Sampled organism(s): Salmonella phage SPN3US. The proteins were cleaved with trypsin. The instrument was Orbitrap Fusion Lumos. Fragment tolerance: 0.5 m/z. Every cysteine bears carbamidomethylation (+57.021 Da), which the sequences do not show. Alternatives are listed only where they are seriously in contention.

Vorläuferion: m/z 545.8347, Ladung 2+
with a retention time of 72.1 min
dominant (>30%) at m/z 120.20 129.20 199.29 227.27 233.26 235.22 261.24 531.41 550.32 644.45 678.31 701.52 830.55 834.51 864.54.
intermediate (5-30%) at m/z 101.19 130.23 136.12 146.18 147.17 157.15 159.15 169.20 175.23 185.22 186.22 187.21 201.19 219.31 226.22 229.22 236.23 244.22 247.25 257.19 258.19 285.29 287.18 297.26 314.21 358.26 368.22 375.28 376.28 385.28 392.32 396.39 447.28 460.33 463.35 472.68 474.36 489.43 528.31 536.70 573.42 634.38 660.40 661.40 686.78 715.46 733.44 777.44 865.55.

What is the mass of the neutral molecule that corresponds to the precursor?
That works out to 1089.655 Da: (m/z − 1.00728) × 2.

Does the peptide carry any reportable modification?
None to report.

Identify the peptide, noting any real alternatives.
LIYGLGVLSR
Posterior probability: 0.99

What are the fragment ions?
175.23  y1 +R
375.28  y3 +LS
474.36  y4 +V
531.41  y5 +G
644.45  y6 +L
701.52  y7 +G
864.54  y8 +Y
489.43  y9 2+ +I
227.27  b2 +LI
447.28  b4 +YG
157.15  y1-H2O
244.22  y2-H2O
358.26  y3-NH3
199.29  a2
136.12  imm(Y)
865.55  y8 isotope

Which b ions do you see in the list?
b2 and b4.